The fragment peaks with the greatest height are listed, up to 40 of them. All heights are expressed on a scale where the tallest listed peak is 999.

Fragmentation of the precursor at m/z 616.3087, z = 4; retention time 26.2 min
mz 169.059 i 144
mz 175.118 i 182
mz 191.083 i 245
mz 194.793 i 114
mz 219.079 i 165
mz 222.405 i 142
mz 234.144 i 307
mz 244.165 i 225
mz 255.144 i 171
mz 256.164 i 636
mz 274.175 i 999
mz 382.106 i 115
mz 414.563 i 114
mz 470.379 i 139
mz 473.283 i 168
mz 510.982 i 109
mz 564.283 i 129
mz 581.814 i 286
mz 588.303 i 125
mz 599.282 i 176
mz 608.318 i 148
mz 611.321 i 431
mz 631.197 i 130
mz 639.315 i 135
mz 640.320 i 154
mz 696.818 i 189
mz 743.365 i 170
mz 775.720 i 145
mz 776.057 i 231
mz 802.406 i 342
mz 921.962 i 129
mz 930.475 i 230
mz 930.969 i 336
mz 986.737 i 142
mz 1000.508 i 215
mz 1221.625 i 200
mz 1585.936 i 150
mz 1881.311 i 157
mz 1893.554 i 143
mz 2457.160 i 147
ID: M(ox)AQGAKPGEGGQLPGHKVDDNIAR (fairly high)
Molecular formula: C102H168N34O35S | Monoisotopic mass: 2461.2132 Da | Precursor error: -3.0 ppm | Share of listed intensity explained: 30% | Cleavages seen: 7 of 23 | Order not fixed by the main ion series: M1-A2, Q3-K6, P7-L13, P14-K17, V18-D19, N21-A23
Fragment ions: 611.32 = y11++ | 802.41 = y7 | 930.97 = y18++ iso1 | 191.08 = a2 | 930.48 = y18++ | 1221.63 = y11 | 175.12 = y1 | 473.28 = y4 | 219.08 = b2 | 921.96 = y18-NH3++ | 588.30 = y5

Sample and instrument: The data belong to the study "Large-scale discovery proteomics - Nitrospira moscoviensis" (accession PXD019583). The sample is from Nitrospira moscoviensis. Protein digestion was performed with trypsin. Note that the instrument was Q Exactive.